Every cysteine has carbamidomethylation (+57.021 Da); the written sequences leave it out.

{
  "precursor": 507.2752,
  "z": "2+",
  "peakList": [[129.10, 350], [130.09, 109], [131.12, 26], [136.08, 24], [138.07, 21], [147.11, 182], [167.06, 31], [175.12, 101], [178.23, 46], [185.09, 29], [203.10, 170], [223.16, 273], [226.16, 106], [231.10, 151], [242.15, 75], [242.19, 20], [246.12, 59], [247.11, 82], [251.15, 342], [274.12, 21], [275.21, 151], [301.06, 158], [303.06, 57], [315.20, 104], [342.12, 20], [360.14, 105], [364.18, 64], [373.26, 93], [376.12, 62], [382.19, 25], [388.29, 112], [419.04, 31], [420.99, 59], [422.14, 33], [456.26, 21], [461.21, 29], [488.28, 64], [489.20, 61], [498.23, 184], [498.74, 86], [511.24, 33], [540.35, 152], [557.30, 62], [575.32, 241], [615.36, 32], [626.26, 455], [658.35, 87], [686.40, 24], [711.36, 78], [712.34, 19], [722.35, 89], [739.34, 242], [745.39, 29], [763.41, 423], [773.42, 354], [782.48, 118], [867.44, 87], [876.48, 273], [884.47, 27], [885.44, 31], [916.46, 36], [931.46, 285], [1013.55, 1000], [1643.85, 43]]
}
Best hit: HLMEDIKK (confidence 99%)
Modified residues: none
Theoretical neutral mass: 1012.5376 Da
Intensity explained: 55%
Bond coverage: 7 of 7
Observed mass: 1012.536 Da
Fragment annotation:
1013.55 → prec
626.26 → b5
763.41 → y6
129.10 → y1-18
251.15 → b2
223.16 → a2
876.48 → y7
739.34 → b6
147.11 → y1
275.21 → y2
388.29 → y3
130.09 → y1-17
867.44 → b7
711.36 → a6
364.18 → b3-18
376.12 → int MED
489.20 → int LMED
511.24 → b4
745.39 → y6-18
382.19 → b3

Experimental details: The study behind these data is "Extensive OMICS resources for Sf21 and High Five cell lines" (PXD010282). Species in the dataset: Spodoptera frugiperda and Trichoplusia ni. Sample conditions: strain: High Five; material: cells; extract: tryptic peptides, high pH reversed-phase prefractionated; method: MaxQuant Andromeda peak list, HCD FTMS. Proteolysis: trypsin. The peak lists were processed by MaxQuant, which moves fragments of known charge to their 1+ m/z.